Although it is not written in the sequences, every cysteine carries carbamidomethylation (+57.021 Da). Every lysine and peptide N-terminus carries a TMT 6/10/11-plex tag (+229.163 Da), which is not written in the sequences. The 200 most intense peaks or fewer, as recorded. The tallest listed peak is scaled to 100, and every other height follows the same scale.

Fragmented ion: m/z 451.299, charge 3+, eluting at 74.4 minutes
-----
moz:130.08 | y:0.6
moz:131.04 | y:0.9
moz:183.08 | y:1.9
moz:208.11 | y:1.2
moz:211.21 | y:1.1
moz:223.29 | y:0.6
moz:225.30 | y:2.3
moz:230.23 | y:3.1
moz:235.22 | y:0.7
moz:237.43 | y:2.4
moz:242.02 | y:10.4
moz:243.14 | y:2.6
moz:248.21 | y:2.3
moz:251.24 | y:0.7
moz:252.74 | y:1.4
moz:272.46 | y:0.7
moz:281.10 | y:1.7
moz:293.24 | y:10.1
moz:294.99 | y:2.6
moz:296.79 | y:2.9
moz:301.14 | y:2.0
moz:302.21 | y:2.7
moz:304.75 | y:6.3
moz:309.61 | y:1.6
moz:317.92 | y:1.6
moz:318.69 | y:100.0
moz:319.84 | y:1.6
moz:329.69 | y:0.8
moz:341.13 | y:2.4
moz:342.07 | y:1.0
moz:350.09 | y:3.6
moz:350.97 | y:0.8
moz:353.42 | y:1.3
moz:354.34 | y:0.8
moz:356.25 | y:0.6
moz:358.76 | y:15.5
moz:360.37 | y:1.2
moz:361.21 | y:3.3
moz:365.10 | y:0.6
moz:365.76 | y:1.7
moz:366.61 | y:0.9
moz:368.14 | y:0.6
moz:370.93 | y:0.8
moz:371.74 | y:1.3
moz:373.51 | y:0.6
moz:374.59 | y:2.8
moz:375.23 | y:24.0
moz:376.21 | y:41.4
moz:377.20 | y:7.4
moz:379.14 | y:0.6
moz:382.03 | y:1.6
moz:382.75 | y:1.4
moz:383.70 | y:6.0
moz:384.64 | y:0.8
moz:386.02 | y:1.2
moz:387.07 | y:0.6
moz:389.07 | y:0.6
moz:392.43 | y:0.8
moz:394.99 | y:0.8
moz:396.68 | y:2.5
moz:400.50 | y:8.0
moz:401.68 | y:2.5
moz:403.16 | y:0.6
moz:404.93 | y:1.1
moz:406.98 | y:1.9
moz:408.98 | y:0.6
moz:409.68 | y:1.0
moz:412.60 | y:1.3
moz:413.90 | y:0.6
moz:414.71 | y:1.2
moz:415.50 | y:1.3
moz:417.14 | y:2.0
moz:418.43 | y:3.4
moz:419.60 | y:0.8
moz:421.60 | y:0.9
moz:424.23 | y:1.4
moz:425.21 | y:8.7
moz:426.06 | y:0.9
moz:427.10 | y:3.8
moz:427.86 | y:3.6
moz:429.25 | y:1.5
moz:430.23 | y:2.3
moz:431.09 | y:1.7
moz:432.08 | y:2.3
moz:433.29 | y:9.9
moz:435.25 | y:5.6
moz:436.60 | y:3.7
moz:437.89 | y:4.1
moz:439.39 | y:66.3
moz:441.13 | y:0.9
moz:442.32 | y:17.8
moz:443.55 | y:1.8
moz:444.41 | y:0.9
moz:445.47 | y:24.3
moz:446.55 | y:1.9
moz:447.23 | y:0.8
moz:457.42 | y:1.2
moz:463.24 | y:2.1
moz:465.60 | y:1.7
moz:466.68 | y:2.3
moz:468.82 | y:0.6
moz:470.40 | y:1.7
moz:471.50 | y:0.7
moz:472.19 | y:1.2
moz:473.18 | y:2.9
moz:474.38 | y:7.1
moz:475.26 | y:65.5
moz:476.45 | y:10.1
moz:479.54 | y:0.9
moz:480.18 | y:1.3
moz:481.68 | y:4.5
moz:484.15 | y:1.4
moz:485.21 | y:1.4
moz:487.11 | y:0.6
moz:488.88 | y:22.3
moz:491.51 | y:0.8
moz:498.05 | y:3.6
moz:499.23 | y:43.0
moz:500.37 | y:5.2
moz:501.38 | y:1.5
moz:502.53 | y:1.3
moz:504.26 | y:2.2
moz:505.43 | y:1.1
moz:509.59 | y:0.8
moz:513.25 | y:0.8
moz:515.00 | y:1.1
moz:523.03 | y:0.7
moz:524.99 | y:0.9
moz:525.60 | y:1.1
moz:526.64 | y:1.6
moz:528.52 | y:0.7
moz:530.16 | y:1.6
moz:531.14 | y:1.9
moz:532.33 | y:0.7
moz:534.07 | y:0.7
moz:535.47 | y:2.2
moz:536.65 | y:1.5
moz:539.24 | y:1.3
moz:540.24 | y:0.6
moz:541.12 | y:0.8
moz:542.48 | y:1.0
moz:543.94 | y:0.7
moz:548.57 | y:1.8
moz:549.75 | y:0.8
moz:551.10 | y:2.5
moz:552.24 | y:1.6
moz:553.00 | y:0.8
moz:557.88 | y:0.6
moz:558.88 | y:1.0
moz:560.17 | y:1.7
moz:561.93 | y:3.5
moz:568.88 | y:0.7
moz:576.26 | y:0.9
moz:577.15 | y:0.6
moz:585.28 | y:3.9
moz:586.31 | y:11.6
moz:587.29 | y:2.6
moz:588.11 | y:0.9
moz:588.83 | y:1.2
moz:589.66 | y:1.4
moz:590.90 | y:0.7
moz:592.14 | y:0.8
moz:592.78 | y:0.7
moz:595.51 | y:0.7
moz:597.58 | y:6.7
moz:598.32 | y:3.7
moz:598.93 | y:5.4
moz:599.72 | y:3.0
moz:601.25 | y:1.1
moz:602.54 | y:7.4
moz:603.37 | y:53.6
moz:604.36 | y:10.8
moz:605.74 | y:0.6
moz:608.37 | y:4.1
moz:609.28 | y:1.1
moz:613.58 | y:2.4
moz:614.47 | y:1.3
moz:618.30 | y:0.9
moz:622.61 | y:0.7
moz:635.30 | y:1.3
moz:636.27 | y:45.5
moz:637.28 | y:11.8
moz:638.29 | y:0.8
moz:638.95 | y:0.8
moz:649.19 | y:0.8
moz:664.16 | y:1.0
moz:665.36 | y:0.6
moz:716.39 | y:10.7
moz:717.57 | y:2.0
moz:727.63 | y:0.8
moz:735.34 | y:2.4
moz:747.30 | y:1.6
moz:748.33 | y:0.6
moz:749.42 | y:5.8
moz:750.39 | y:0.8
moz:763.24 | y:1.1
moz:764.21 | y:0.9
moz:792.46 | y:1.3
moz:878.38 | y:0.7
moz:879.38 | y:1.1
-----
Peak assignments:
m/z 376.21: y1
m/z 475.26: y2
m/z 603.37: y3
m/z 716.39: y4
m/z 358.76: y4^2+
m/z 301.14: b1
m/z 499.23: b3
m/z 636.27: b4
m/z 318.69: b4^2+
m/z 749.42: b5
m/z 375.23: b5^2+
m/z 439.39: b6^2+
m/z 488.88: b7^2+
m/z 585.28: y3-H2O
m/z 586.31: y3-NH3
m/z 445.47: parent-H2O^3+
m/z 377.20: y1 13C
m/z 476.45: y2 13C
m/z 500.37: b3 13C
m/z 587.29: y3-NH3 13C
m/z 604.36: y3 13C
m/z 637.28: b4 13C
m/z 717.57: y4 13C
m/z 750.39: b5 13C
Best candidate: AVVHIQVK, probability 99%
Matched intensity: 63%
Bonds covered: 6 of 7
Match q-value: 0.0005
Measured neutral mass: 1350.875 Da
Order taken from the database: none

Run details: Organisms in this study: Homo sapiens and Mus musculus. Experimental condition: material: hippocampus; tmt channels: Ubqln2 knockout and wild type littermates mixed; method: TMT10-plex SPS-MS3, Orbitrap Fusion; fraction: 4. Protein digestion was performed with trypsin. The technique used to fragment the peptides was CID. Expect fragment mass errors of up to 0.5 m/z.